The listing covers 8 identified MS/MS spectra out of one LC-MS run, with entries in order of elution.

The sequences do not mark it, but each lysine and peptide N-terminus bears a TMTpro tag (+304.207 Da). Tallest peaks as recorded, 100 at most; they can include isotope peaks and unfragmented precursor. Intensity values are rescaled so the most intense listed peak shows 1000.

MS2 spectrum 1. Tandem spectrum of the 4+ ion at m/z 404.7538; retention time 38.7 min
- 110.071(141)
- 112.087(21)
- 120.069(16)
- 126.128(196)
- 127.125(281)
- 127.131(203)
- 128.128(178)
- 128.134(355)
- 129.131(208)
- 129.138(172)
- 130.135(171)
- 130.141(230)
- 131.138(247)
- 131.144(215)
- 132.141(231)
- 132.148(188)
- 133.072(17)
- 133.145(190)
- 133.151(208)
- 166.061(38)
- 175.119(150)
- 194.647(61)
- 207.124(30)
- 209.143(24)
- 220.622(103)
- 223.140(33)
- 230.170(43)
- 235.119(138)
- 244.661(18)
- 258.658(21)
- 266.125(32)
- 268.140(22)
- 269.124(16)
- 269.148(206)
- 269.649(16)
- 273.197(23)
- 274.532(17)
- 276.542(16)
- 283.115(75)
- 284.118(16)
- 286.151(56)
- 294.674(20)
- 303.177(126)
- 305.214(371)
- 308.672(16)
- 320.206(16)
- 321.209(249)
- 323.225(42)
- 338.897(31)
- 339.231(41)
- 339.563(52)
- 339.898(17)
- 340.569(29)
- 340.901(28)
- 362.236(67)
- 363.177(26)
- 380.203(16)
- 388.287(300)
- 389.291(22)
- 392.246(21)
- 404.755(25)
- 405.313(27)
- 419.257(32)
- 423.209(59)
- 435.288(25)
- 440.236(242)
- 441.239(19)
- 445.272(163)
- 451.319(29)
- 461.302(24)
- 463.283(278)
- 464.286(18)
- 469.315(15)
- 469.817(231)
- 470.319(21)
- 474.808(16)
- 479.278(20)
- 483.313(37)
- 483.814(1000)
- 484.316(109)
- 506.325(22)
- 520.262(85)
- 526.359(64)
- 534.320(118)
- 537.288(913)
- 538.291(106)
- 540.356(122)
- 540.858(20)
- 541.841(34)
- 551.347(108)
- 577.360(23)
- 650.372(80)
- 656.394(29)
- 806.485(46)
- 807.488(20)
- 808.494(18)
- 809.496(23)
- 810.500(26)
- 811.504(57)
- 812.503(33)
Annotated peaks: 175.119 y1 +R, 303.177 y2 +Q, 440.236 y3 +H, 220.622 y3^2+, 537.288 y4 +P, 269.148 y4^2+, 650.372 y5 +L, 541.841 y6^2+ +K, 577.360 y7^2+ +A, 362.236 b1 +G, 463.283 b2 +T, 534.320 b3 +A, 483.814 b4^2+ +K, 540.356 b5^2+ +L, 286.151 y2-NH3, 423.209 y3-NH3, 520.262 y4-NH3, 445.272 b2-H2O, 474.808 b4-H2O^2+, 435.288 a2, 506.325 a3, 404.755 parent^4+, 808.494 parent^2+, 207.124 PH-CO internal, 235.119 PH internal, 266.125 HQ internal, 363.177 PHQ internal, 110.071 immonium H, 112.087 immonium R-NH3, 305.214 tag ion, 126.128 tag reporter, 127.125 tag reporter, 127.131 tag reporter, 128.128 tag reporter, 128.134 tag reporter, 129.131 tag reporter, 129.138 tag reporter, 130.135 tag reporter, 130.141 tag reporter, 131.138 tag reporter, 131.144 tag reporter, 132.141 tag reporter, 132.148 tag reporter, 133.145 tag reporter, 133.151 tag reporter, 269.649 y4^2+ isotope, 441.239 y3 isotope, 464.286 b2 isotope, 484.316 b4^2+ isotope, 538.291 y4 isotope, 540.858 b5^2+ isotope
Suggested sequence: GTAKLPHQR, probability 99%
Molecular formula: C59[13C]14H124N18[15N]4O18
Mass error: +2.8 ppm
Taxon: Homo sapiens
Observed mass: 1614.986 Da
Specificity: one end was not made by the enzyme
Order taken from the database: none

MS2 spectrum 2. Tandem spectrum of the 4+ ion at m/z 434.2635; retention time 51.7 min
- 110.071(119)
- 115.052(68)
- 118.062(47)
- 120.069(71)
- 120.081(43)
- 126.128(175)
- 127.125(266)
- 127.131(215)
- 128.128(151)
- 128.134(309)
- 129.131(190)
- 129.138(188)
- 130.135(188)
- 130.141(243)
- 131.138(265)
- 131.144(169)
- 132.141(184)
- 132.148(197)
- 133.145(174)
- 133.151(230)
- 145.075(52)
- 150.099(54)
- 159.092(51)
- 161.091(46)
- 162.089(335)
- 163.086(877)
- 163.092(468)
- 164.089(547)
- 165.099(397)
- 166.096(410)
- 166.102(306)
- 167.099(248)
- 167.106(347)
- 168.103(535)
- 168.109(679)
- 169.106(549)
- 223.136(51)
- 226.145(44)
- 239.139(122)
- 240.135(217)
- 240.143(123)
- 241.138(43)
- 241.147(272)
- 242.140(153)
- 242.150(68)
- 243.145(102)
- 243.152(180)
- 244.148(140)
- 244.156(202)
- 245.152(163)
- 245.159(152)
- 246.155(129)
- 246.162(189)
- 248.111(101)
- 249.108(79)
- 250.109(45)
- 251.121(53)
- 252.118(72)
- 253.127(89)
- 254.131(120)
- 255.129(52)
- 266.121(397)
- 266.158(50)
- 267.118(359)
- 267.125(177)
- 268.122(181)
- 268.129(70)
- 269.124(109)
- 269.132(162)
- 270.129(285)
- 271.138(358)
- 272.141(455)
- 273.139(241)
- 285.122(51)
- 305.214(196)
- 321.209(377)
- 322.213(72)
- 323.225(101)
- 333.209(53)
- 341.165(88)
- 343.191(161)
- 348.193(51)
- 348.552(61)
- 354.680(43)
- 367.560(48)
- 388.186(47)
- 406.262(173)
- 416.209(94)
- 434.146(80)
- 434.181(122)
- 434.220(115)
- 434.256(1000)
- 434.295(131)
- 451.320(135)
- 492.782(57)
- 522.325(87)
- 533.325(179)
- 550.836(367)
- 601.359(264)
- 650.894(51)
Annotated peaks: 451.320 y1 +K, 522.325 y5^2+, 348.552 y5^3+, 550.836 y6^2+ +G, 367.560 y6^3+, 601.359 y7^2+ +T, 650.894 y8^2+ +V, 533.325 b2 +EV, 492.782 b6^2+, 406.262 a1, 110.071 immonium H, 159.092 immonium W, 305.214 tag ion, 126.128 tag reporter, 127.125 tag reporter, 127.131 tag reporter, 128.128 tag reporter, 128.134 tag reporter, 129.131 tag reporter, 129.138 tag reporter, 130.135 tag reporter, 130.141 tag reporter, 131.138 tag reporter, 131.144 tag reporter, 132.141 tag reporter, 132.148 tag reporter, 133.145 tag reporter, 133.151 tag reporter
Suggested sequence: EVTGHRWLK, probability 90%
Molecular formula: C67[13C]14H130N18[15N]4O19
Mass error: +0.9 ppm
Taxon: Homo sapiens
Observed mass: 1733.025 Da
Specificity: one end was not made by the enzyme
Order taken from the database: H5-R6, W7-L8

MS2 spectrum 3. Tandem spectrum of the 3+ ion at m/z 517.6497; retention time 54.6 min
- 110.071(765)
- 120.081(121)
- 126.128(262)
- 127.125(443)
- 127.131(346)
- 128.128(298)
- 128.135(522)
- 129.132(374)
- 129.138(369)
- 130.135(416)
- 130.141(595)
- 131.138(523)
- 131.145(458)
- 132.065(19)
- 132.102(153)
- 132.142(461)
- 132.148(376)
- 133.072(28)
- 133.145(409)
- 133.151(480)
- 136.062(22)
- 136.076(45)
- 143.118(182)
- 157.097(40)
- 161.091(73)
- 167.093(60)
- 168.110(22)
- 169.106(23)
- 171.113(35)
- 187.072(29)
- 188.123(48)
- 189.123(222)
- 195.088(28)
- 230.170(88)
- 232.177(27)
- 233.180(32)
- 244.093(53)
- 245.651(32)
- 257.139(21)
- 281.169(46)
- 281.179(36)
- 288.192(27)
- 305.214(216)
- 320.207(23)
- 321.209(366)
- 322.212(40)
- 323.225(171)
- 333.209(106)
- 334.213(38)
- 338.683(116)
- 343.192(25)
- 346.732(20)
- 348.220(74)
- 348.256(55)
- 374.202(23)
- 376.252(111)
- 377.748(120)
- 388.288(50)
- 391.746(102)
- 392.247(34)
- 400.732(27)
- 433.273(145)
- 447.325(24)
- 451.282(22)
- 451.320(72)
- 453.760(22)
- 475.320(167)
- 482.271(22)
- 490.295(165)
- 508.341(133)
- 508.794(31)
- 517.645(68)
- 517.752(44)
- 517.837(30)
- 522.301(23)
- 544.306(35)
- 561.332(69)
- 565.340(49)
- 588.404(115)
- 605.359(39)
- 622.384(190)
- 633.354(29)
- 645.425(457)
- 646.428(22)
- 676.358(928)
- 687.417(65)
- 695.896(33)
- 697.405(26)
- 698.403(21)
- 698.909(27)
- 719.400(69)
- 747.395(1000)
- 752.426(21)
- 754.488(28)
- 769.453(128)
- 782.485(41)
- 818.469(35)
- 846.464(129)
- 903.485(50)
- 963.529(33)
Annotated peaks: 451.320 y1 +K, 508.341 y2 +G, 622.384 y3 +N, 769.453 y4 +F, 453.760 y5^2+ +H, 963.529 y6 +G, 482.271 y6^2+, 376.252 b1 +A, 475.320 b2 +V, 588.404 b3 +I, 645.425 b4 +G, 782.485 b5 +H, 391.746 b5^2+, 522.301 b7^2+ +FN, 605.359 y3-NH3, 752.426 y4-NH3, 348.256 a1, 447.325 a2, 754.488 a5, 517.645 parent^3+, 110.071 immonium H, 120.081 immonium F, 305.214 tag ion, 126.128 tag reporter, 127.125 tag reporter, 127.131 tag reporter, 128.128 tag reporter, 128.135 tag reporter, 129.132 tag reporter, 129.138 tag reporter, 130.135 tag reporter, 130.141 tag reporter, 131.138 tag reporter, 131.145 tag reporter, 132.142 tag reporter, 132.148 tag reporter, 133.145 tag reporter, 133.151 tag reporter, 392.247 b5^2+ isotope, 646.428 b4 isotope
Suggested sequence: AVIGHFNGK, probability 99%
Molecular formula: C59[13C]14H117N15[15N]4O17
Mass error: +3.0 ppm
Taxon: Homo sapiens
Observed mass: 1549.927 Da
Specificity: one end was not made by the enzyme
Order taken from the database: none

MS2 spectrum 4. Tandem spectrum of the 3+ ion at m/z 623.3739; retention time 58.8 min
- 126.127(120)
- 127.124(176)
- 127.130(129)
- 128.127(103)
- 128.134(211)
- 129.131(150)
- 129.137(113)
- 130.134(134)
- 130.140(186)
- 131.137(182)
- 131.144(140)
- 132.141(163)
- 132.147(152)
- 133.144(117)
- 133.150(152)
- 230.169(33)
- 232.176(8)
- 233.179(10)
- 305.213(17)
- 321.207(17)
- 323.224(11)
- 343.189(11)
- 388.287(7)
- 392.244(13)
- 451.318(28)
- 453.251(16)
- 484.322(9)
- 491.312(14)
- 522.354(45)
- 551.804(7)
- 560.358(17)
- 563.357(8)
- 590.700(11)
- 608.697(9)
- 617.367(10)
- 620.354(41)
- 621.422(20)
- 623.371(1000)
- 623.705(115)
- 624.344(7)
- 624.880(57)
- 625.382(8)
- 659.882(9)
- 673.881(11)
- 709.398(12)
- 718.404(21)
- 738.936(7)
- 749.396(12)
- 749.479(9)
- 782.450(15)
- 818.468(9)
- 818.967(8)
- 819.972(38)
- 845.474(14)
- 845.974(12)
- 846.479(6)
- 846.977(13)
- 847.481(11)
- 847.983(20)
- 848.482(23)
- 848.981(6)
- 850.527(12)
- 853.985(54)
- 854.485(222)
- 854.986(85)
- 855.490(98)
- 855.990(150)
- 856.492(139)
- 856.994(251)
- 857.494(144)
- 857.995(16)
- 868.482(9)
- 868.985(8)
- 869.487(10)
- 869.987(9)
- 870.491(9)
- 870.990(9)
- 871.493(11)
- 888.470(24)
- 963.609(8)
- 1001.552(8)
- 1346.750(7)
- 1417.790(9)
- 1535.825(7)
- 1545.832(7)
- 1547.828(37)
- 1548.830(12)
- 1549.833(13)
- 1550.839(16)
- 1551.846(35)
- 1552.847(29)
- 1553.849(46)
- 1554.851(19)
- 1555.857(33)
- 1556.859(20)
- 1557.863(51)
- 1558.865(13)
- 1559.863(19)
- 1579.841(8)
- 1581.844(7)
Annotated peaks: 451.318 y1 +K, 522.354 y2 +A, 621.422 y3 +V, 749.479 y4 +Q, 850.527 y5 +T, 963.609 y6 +I, 560.358 y7^2+ +R, 738.936 y10^2+ +VEE, 392.244 b1 +S, 491.312 b2 +V, 620.354 b3 +E, 749.396 b4 +E, 453.251 b5^2+ +R, 1346.750 b9, 673.881 b9^2+, 1417.790 b10 +A, 709.398 b10^2+, 888.470 b5-NH3, 1001.552 b6-NH3, 551.804 b7-NH3^2+, 617.367 parent-H2O^3+, 623.371 parent^3+, 305.213 tag ion, 126.127 tag reporter, 127.124 tag reporter, 127.130 tag reporter, 128.127 tag reporter, 128.134 tag reporter, 129.131 tag reporter, 129.137 tag reporter, 130.134 tag reporter, 130.140 tag reporter, 131.137 tag reporter, 131.144 tag reporter, 132.141 tag reporter, 132.147 tag reporter, 133.144 tag reporter, 133.150 tag reporter, 623.705 parent^3+ isotope
Suggested sequence: SVEERITQVAK, probability 99%
Molecular formula: C69[13C]14H144N18[15N]4O25
Mass error: -1.4 ppm
Observed mass: 1867.100 Da
Specificity: one end was not made by the enzyme
Order taken from the database: none

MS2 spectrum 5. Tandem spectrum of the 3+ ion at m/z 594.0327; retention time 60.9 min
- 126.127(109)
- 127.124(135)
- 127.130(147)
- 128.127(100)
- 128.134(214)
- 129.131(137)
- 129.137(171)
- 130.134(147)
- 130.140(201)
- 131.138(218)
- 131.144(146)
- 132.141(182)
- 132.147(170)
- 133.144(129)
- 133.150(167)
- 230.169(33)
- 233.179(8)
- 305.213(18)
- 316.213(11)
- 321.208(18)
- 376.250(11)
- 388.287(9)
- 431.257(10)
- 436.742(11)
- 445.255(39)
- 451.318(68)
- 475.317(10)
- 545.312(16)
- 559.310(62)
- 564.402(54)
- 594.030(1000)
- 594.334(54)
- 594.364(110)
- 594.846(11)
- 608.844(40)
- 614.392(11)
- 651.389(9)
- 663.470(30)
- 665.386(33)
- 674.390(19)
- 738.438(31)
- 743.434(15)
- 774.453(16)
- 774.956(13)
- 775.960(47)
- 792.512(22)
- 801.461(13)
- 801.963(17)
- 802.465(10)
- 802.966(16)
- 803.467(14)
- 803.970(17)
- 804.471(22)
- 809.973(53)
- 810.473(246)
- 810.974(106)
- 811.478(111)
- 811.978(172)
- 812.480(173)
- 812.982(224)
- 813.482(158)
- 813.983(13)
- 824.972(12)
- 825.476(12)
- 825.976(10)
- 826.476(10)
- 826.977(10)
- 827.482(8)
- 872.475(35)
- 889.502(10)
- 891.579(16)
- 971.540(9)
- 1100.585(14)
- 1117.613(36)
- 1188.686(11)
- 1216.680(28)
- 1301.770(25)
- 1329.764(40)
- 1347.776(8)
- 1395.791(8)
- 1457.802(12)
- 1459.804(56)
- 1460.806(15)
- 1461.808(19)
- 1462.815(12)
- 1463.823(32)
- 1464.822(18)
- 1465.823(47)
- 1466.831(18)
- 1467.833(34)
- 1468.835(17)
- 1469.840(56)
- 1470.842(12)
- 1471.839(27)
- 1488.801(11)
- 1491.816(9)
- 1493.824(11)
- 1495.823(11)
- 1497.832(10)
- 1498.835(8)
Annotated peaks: 451.318 y1 +K, 564.402 y2 +L, 663.470 y3 +V, 792.512 y4 +E, 891.579 y5 +V, 889.502 b5, 445.255 b5^2+, 1117.613 b7 +VE, 559.310 b7^2+, 1216.680 b8 +V, 608.844 b8^2+, 1329.764 b9 +L, 665.386 b9^2+, 743.434 b4-NH3, 872.475 b5-NH3, 436.742 b5-NH3^2+, 971.540 b6-NH3, 1100.585 b7-NH3, 1188.686 a8, 1301.770 a9, 594.030 parent^3+, 305.213 tag ion, 126.127 tag reporter, 127.124 tag reporter, 127.130 tag reporter, 128.127 tag reporter, 128.134 tag reporter, 129.131 tag reporter, 129.137 tag reporter, 130.134 tag reporter, 130.140 tag reporter, 131.138 tag reporter, 131.144 tag reporter, 132.141 tag reporter, 132.147 tag reporter, 133.144 tag reporter, 133.150 tag reporter, 594.364 parent^3+ isotope
Suggested sequence: IREGQ(deam)VEVLK, probability 90%
Molecular formula: C67[13C]14H140N16[15N]4O23
Mass error: +0.6 ppm
Taxon: Homo sapiens
Observed mass: 1779.076 Da
Order taken from the database: I1-Q5

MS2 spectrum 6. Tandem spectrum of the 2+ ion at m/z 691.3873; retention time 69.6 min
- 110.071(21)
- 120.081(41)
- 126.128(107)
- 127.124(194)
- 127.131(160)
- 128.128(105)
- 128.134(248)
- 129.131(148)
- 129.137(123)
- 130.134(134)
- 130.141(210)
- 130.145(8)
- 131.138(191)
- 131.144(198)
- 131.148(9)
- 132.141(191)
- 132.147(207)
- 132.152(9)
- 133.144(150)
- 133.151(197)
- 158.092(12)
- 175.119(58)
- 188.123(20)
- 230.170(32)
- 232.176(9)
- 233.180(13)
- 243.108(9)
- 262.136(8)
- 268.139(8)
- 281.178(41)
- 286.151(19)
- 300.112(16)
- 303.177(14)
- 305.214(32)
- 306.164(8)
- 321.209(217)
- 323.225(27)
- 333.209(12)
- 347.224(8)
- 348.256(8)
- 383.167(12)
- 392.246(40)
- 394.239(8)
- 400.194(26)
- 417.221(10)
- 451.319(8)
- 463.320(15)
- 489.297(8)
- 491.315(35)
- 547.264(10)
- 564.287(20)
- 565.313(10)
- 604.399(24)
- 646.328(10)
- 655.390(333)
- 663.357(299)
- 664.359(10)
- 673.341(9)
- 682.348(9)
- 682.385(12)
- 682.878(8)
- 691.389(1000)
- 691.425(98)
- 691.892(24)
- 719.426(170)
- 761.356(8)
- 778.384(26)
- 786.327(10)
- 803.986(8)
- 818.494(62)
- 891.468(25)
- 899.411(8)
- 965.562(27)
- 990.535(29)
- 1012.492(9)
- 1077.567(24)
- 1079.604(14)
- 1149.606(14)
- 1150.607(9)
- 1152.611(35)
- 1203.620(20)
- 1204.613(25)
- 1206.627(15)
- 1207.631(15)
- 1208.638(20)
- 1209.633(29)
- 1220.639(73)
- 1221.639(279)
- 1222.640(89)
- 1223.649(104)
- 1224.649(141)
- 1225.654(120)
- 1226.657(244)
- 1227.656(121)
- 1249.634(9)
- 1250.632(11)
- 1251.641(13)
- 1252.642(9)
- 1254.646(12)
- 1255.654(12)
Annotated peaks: 175.119 y1 +R, 303.177 y2 +Q, 417.221 y3 +N, 564.287 y4 +F, 663.357 y5 +V, 778.384 y6 +D, 891.468 y7 +I, 990.535 y8 +V, 392.246 b1 +S, 491.315 b2 +V, 604.399 b3 +I, 719.426 b4 +D, 818.494 b5 +V, 965.562 b6 +F, 1079.604 b7 +N, 158.092 y1-NH3, 286.151 y2-NH3, 400.194 y3-NH3, 547.264 y4-NH3, 646.328 y5-NH3, 761.356 y6-NH3, 463.320 a2, 682.385 parent-H2O^2+, 682.878 parent-NH3^2+, 691.389 parent^2+, 120.081 immonium F, 305.214 tag ion, 126.128 tag reporter, 127.124 tag reporter, 127.131 tag reporter, 128.128 tag reporter, 128.134 tag reporter, 129.131 tag reporter, 129.137 tag reporter, 130.134 tag reporter, 130.141 tag reporter, 130.145 tag reporter, 131.138 tag reporter, 131.144 tag reporter, 131.148 tag reporter, 132.141 tag reporter, 132.147 tag reporter, 132.152 tag reporter, 133.144 tag reporter, 133.151 tag reporter, 664.359 y5 isotope, 691.892 parent^2+ isotope
Suggested sequence: SVIDVFNQR, probability 99%
Molecular formula: C55[13C]7H101N15[15N]2O18
Mass error: -6.2 ppm
Taxon: Homo sapiens
Observed mass: 1380.760 Da
Specificity: one end was not made by the enzyme
Order taken from the database: none

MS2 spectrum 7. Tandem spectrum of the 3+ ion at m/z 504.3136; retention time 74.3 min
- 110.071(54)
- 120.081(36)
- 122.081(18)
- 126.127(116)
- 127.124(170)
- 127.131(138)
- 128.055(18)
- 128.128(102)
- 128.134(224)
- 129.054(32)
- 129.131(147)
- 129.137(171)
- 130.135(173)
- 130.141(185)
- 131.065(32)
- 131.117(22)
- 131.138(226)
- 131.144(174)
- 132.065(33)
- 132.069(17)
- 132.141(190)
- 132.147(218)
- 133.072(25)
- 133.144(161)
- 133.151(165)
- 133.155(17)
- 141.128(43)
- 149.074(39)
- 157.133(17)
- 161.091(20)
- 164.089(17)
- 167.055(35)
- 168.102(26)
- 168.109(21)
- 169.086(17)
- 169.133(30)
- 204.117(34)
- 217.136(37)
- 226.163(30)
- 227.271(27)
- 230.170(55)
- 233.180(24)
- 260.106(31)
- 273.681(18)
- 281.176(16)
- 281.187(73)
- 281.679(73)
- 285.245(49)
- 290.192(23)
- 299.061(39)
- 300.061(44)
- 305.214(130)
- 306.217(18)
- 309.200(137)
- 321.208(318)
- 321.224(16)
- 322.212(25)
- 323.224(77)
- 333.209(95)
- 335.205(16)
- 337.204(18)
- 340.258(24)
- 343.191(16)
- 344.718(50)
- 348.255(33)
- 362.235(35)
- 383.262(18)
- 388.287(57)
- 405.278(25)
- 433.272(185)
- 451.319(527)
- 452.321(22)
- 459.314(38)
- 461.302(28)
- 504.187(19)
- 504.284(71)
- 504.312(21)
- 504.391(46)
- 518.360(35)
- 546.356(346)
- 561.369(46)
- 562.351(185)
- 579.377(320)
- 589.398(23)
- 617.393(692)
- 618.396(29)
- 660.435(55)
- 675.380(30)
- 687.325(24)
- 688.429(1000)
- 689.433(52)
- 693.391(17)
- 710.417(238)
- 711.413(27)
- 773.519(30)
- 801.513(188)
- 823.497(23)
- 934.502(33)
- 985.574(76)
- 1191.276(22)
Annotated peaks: 451.319 y1 +K, 226.163 y1^2+, 579.377 y2 +Q, 290.192 y2^2+, 710.417 y3 +M, 823.497 y4 +I, 362.235 b1 +G, 433.272 b2 +A, 546.356 b3 +I, 617.393 b4 +A, 688.429 b5 +A, 801.513 b6 +I, 561.369 y2-H2O, 562.351 y2-NH3, 281.679 y2-NH3^2+, 693.391 y3-NH3, 405.278 a2, 518.360 a3, 589.398 a4, 660.435 a5, 773.519 a6, 504.312 parent^3+, 260.106 MQ internal, 305.214 tag ion, 126.127 tag reporter, 127.124 tag reporter, 127.131 tag reporter, 128.128 tag reporter, 128.134 tag reporter, 129.131 tag reporter, 129.137 tag reporter, 130.135 tag reporter, 130.141 tag reporter, 131.138 tag reporter, 131.144 tag reporter, 132.141 tag reporter, 132.147 tag reporter, 133.144 tag reporter, 133.151 tag reporter, 133.155 tag reporter, 306.217 tag ion isotope, 452.321 y1 isotope, 618.396 b4 isotope, 689.433 b5 isotope
Suggested sequence: GAIAAIMQK, probability 99%
Molecular formula: C55[13C]14H121N13[15N]4O17S
Mass error: -0.6 ppm
Taxon: Homo sapiens
Observed mass: 1509.919 Da
Specificity: one end was not made by the enzyme
Order taken from the database: none

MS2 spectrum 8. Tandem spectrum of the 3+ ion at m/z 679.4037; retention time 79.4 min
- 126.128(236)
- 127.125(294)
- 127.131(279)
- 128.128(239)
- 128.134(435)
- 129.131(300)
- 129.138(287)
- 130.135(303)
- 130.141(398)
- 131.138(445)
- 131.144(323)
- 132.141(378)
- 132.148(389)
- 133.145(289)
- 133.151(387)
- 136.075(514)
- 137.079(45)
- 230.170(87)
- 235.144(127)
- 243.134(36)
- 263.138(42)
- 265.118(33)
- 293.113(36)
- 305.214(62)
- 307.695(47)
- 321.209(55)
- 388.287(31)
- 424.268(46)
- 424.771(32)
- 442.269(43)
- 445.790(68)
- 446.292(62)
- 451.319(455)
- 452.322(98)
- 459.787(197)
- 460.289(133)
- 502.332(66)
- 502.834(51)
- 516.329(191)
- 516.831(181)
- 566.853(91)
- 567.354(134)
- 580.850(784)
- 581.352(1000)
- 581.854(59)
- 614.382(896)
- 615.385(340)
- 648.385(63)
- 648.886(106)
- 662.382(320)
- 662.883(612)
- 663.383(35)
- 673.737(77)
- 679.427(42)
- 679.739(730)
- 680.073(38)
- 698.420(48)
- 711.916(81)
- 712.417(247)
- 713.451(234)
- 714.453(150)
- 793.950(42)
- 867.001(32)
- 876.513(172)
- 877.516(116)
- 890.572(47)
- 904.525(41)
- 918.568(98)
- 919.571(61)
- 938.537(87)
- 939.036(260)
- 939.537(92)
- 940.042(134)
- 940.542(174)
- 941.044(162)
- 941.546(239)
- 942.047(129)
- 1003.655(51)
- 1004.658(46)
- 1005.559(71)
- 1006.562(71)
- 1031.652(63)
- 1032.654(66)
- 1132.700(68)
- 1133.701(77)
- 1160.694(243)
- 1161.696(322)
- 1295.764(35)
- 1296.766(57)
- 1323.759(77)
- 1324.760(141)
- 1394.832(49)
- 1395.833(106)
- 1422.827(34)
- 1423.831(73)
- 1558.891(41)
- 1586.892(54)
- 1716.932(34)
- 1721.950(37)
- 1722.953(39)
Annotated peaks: 451.319 y1 +K, 614.382 y2 +Y, 307.695 y2^2+, 713.451 y3 +V, 876.513 y4 +Y, 1005.559 y5 +E, 424.268 b5^2+, 918.568 b6 +A, 459.787 b6^2+, 1031.652 b7 +L, 516.329 b7^2+, 1160.694 b8 +E, 580.850 b8^2+, 1323.759 b9 +Y, 662.382 b9^2+, 1422.827 b10 +V, 711.916 b10^2+, 890.572 a6, 1003.655 a7, 1132.700 a8, 1295.764 a9, 1394.832 a10, 235.144 YV-CO internal, 243.134 LE internal, 263.138 YV internal, 265.118 EY-CO internal, 293.113 EY internal, 136.075 immonium Y, 305.214 tag ion, 126.128 tag reporter, 127.125 tag reporter, 127.131 tag reporter, 128.128 tag reporter, 128.134 tag reporter, 129.131 tag reporter, 129.138 tag reporter, 130.135 tag reporter, 130.141 tag reporter, 131.138 tag reporter, 131.144 tag reporter, 132.141 tag reporter, 132.148 tag reporter, 133.145 tag reporter, 133.151 tag reporter, 137.079 immonium Y isotope, 424.771 b5^2+ isotope, 452.322 y1 isotope, 460.289 b6^2+ isotope, 516.831 b7^2+ isotope, 581.352 b8^2+ isotope, 581.854 b8^2+ 2nd isotope, 615.385 y2 isotope, 714.453 y3 isotope, 877.516 y4 isotope, 919.571 b6 isotope, 1004.658 a7 isotope, 1006.562 y5 isotope, 1032.654 b7 isotope, 1133.701 a8 isotope, 1161.696 b8 isotope
Suggested sequence: RTIATALEYVYK, probability 99%
Molecular formula: C82[13C]14H156N18[15N]4O25
Mass error: -3.5 ppm
Taxon: Homo sapiens
Observed mass: 2035.189 Da
Specificity: one end was not made by the enzyme
Order taken from the database: R1-T5

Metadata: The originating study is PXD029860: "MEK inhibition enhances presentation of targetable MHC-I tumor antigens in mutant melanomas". Species sampled: Homo sapiens. Recorded for this sample: strain: SK-MEL-28; material: melanoma cells. The digest was prepared with trypsin. Acquired on Orbitrap Exploris 480 with HCD.